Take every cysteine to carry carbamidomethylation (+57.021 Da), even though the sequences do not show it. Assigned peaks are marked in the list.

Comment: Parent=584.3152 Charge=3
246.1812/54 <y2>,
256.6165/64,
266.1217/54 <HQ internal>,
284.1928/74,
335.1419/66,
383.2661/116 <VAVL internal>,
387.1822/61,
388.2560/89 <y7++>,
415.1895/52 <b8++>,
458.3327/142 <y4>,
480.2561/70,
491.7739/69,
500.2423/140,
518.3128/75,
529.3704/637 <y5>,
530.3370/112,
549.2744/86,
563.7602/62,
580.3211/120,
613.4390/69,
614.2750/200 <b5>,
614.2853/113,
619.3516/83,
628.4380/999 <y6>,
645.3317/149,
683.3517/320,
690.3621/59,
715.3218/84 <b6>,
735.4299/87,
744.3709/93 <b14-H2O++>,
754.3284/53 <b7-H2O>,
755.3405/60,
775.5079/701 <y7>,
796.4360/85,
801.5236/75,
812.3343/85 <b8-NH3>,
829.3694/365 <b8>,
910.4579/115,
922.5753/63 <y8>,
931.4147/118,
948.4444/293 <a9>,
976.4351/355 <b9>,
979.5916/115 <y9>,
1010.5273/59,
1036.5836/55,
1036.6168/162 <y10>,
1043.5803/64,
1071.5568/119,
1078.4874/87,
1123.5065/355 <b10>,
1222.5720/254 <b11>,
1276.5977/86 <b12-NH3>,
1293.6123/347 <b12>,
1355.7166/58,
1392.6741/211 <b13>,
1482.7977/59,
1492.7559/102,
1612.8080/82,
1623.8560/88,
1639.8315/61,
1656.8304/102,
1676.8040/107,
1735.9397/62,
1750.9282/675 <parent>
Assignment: PHHQNTGGFFVAVLVK (good)
Theoretical neutral mass: 1749.9315 Da; Peptide ends: one end was not made by the enzyme

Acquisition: Derived from Mus musculus. Recorded for this sample: treatment: proximity-dependent biotinylation of Lima1 interactors; extract: anti-biotin antibody enrichment of biotinylated peptides. The digest was prepared with trypsin. The mass spectrometer was timsTOF Pro. These are deconvoluted peaks, so an ion of higher charge, the precursor included, can appear at its 1+ m/z.